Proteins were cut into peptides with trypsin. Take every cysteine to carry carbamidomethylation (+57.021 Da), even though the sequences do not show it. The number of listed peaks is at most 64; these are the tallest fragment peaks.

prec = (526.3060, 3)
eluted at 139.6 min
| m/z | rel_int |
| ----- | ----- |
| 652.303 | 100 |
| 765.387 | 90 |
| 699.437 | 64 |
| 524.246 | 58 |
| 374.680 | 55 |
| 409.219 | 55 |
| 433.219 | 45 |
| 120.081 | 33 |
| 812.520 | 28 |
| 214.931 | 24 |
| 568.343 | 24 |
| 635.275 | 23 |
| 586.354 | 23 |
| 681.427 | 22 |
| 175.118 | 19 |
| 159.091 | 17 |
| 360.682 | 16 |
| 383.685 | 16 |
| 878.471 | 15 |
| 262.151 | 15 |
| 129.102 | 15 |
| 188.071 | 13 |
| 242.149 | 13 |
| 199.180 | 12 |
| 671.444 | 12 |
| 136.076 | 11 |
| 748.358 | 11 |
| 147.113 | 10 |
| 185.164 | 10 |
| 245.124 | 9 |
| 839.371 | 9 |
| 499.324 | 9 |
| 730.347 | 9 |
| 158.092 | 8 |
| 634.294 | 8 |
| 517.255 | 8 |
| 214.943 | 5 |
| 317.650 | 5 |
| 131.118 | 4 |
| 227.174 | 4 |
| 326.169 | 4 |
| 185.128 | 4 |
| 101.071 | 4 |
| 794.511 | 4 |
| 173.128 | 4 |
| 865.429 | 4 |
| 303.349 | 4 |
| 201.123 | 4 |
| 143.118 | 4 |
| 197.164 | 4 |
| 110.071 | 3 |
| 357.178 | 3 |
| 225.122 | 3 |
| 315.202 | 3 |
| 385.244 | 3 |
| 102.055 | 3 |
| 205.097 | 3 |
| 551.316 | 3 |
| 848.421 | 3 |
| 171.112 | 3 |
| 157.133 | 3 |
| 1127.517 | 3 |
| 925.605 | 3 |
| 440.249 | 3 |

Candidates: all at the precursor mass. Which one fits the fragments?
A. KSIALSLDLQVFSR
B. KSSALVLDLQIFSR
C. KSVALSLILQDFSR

Choose C, KSVALSLILQDFSR. Counting the matched b and y ions gives 3 for A, 6 for B and 13 for C.

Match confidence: 99%
Peak identities: y1 175.118, y2 262.151, y3 409.219, y4 524.246, y5 652.303, y6 765.387, y7 878.471, b3 315.202, b5 499.324, b6 586.354, b7 699.437, b8 812.520, b9 925.605, y1-NH3 158.092, y2-NH3 245.124, y5-H2O 634.294, y5-NH3 635.275, y5-H2O^2 317.650, y6-NH3 748.358, y6-NH3^2 374.680, b6-H2O 568.343, b7-H2O 681.427, b8-H2O 794.511, a7 671.444, internal VA-CO 143.118, internal AL-CO 157.133, internal VA 171.112, internal LS-CO 173.128, internal AL 185.128, internal LI-CO 199.180, internal LS 201.123, internal LI 227.174, internal LQ 242.149, internal LQD 357.178, internal ALSL 385.244, imm Q 101.071, imm F 120.081